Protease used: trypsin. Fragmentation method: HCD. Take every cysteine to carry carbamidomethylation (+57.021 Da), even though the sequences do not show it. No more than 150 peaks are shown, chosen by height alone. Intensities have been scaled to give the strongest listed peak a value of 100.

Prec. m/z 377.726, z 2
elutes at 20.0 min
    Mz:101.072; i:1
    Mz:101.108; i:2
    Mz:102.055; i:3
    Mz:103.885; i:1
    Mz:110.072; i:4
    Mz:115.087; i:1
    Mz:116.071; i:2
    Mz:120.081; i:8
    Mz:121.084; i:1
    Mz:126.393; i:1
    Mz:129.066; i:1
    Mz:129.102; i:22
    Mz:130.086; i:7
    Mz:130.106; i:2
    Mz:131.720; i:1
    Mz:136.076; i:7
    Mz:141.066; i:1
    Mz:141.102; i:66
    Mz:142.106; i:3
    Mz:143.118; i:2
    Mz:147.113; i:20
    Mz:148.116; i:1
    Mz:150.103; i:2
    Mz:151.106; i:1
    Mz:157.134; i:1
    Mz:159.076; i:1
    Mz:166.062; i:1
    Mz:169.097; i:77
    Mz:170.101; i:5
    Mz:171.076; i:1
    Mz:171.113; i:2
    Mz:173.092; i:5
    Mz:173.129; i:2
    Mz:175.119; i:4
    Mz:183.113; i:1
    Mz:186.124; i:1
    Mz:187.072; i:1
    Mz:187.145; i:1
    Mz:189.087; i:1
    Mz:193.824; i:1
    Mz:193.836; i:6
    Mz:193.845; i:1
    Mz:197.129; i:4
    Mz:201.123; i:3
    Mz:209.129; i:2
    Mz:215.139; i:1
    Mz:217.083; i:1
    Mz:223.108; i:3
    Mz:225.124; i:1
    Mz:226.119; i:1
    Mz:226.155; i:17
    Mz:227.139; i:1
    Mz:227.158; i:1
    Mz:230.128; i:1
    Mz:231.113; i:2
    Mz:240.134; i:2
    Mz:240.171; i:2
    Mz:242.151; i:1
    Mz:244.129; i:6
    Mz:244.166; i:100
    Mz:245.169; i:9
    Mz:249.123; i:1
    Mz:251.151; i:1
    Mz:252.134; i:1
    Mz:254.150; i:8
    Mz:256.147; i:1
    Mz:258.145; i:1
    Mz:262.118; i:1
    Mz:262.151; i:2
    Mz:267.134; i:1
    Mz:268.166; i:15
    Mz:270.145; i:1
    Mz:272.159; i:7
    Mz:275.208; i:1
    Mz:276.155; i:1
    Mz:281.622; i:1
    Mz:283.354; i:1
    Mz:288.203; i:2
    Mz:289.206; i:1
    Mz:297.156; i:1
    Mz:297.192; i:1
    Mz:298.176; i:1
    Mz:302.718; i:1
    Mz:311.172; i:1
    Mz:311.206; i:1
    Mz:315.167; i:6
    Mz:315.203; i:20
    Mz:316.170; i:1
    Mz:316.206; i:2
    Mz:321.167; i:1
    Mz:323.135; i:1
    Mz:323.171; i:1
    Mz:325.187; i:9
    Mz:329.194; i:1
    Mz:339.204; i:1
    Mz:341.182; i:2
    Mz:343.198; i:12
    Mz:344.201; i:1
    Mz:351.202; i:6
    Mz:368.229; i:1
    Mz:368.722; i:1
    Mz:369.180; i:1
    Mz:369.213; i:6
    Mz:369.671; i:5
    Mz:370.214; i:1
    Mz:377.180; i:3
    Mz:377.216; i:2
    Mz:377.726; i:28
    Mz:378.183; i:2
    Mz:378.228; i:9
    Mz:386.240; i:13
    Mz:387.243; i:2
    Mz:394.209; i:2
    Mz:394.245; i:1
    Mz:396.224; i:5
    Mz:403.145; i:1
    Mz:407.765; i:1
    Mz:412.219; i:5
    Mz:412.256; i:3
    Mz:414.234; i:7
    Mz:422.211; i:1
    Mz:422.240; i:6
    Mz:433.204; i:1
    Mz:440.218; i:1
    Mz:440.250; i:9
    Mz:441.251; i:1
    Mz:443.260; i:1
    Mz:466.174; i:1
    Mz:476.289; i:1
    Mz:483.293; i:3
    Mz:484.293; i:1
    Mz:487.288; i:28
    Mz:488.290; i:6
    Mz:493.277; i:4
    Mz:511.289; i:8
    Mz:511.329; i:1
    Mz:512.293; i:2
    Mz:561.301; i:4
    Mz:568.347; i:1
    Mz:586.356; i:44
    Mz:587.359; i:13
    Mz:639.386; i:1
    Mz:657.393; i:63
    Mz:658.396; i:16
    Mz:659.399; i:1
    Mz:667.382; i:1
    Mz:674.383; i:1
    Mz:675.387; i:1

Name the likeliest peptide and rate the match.
  PAVTAAPK, 99%

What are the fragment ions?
{"244.166": "y2", "169.097": "b2", "141.102": "a2", "657.393": "y7", "586.356": "y6", "377.726": "parent 2+", "487.288": "y5", "129.102": "y1-H2O", "147.113": "y1", "315.203": "y3", "226.155": "y2-H2O", "658.396": "y7 13C", "268.166": "b3", "386.240": "y4", "587.359": "y6 13C", "343.198": "int AVTA", "245.169": "y2 13C", "378.228": "parent 2+ 13C", "440.250": "b5", "254.150": "int AVT-H2O", "511.289": "b6", "130.086": "y1-NH3", "272.159": "int AVT", "488.290": "y5 13C", "369.213": "b4", "351.202": "b4-H2O", "244.129": "int TAA", "422.240": "b5-H2O", "170.101": "b2 13C", "173.092": "int TA", "493.277": "b6-H2O", "142.106": "a2 13C", "201.123": "int VT", "483.293": "a6", "412.256": "a5", "240.134": "int AAP", "171.113": "int AV", "341.182": "int TAAP", "240.171": "a3", "101.108": "imm. K", "143.118": "int AV-CO", "316.206": "y3 13C", "173.129": "int VT-CO", "130.106": "y1-H2O 13C", "512.293": "b6 13C", "387.243": "y4 13C", "298.176": "y3-NH3", "183.113": "int VT-H2O", "344.201": "int AVTA 13C", "227.139": "y2-NH3", "568.347": "y6-H2O", "441.251": "b5 13C", "639.386": "y7-H2O", "227.158": "y2-H2O 13C", "484.293": "a6 13C", "370.214": "b4 13C", "368.722": "parent-H2O 2+", "226.119": "int TAA-H2O", "659.399": "y7 13C2", "368.229": "y4-H2O", "297.192": "y3-H2O", "148.116": "y1 13C"}

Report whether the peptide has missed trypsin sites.
The peptide contains none.

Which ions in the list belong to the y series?
y1, y2, y3, y4, y5, y6 and y7.